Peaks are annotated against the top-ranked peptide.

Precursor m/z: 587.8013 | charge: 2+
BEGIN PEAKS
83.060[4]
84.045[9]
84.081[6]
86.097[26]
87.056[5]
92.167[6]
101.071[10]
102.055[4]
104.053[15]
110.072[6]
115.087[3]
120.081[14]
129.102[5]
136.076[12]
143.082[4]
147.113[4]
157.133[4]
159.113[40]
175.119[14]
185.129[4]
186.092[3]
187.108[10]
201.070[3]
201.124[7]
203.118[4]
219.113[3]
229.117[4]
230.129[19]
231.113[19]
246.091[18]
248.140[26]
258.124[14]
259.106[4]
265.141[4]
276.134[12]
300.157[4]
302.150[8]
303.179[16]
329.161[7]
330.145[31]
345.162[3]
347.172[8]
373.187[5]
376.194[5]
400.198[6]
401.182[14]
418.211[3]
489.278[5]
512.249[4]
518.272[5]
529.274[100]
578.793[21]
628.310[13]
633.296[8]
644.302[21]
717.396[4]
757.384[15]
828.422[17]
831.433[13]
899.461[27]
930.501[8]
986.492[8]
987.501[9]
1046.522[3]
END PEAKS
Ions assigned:
ion	m/z
y(1)	175.12
y(2)	303.18
y(4)	529.27
y(5)	644.30
y(6)	757.38
y(7)	828.42
y(8)	899.46
y(9)	1046.52
b(2)	276.13
b(3)	347.17
b(4)	418.21
y(4)-NH3	512.25
b(2)-H2O	258.12
b(2)-NH3	259.11
b(3)-H2O	329.16
b(3)-NH3	330.15
b(4)-H2O	400.20
b(4)-NH3	401.18
b(6)-H2O	628.31
a(1)	101.07
a(2)	248.14
precursor-H2O^2	578.79
int(AA-CO)	115.09
int(AA)	143.08
int(AL-CO)	157.13
int(AL)	185.13
int(LD-CO)	201.12
int(FA)	219.11
int(LD)	229.12
int(ALD)	300.16
Imm-E-H2O	84.05
Imm-L/I	86.10
Imm-E	102.06
Imm-F	120.08
Match: QFAALDPEQR
Certainty: secure, 99%
Formula: C51H79N15O17
Share of listed intensity explained: 64%
Cleavages seen: 8 of 9
Protein: PHD finger protein 24 (Phf24, Q80TL4)
Position in protein: 251-260
Measured neutral mass: 1173.588 Da

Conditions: Material from Mus musculus was analysed. Experimental condition: material: brain tryptic digest; dose: 100 ng peptide injected. Cleavage enzyme: trypsin. The fragmentation method was HCD, and the measurements were made on Q Exactive.